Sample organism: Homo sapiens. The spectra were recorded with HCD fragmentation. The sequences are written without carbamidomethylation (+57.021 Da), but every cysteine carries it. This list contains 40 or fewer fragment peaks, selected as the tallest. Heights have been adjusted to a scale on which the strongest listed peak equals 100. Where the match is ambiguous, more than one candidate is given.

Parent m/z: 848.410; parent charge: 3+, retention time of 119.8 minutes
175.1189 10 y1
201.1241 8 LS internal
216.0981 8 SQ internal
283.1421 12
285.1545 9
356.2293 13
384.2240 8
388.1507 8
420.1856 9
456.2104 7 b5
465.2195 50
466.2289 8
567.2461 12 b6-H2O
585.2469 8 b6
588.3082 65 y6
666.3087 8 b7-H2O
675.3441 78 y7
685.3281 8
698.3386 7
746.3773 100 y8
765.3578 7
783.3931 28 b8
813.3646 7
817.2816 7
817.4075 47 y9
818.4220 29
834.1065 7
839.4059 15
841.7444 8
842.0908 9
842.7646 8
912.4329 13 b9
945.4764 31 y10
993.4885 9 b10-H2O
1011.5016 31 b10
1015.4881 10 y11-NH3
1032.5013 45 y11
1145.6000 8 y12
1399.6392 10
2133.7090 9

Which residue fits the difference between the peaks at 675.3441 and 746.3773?
The distance between the peaks is 71.0332, which fits the residue mass of alanine (A), 71.0371.

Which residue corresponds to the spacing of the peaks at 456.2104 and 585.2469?
The two peaks differ by 129.0365; this matches glutamate (E), residue mass 129.0426.

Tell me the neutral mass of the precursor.
First m/z − 1.00728, then × 3: 2542.208 Da.

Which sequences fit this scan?
EGPTAEVVEVSAGGDLSQAASPTGASR [0.99]

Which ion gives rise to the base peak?
The ion at m/z 746.3773 is y8, corresponding to the last 8 residues (ASPTGASR), charge 1+.

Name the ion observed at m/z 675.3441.
That's y7 at m/z 675.3441, in other words the last 7 residues (SPTGASR), charge 1+.

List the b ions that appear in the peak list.
b5, b6, b8, b9 and b10.